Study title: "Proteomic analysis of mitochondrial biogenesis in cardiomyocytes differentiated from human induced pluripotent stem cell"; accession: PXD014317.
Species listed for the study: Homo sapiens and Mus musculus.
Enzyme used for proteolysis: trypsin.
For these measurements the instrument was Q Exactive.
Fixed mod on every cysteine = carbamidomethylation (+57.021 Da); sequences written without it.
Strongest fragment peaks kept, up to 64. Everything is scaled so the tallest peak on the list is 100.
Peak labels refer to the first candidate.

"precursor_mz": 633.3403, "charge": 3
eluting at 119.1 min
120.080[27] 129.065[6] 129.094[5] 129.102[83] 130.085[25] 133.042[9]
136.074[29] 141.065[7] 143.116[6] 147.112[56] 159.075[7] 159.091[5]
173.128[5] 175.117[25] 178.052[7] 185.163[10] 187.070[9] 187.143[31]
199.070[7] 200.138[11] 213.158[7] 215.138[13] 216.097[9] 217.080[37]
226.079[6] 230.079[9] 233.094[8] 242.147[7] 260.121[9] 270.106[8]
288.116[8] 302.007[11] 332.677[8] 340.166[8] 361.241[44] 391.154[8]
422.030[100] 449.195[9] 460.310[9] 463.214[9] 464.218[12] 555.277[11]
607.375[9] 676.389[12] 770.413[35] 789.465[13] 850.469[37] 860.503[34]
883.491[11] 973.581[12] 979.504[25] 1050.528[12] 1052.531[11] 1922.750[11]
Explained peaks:
129.102	y1-18
130.085	y1-17
147.112	y1
332.677	b7^2+
361.241	y3
463.214	b9^2+
555.277	b11^2+
676.389	y6
789.465	y7
860.503	y8
973.581	y9
Hits:
* KNGGLGHM[Oxidation]NIALLSDLTK 0.90
Modifications: oxidation on M8 | Elemental formula: C81H140N24O26S | Calculated mass: 1897.0091 Da | Protein match: Thioredoxin-dependent peroxide reductase, mitochondrial (PRDX3, P30048) | Position in protein: 149-166 | Taxon: Homo sapiens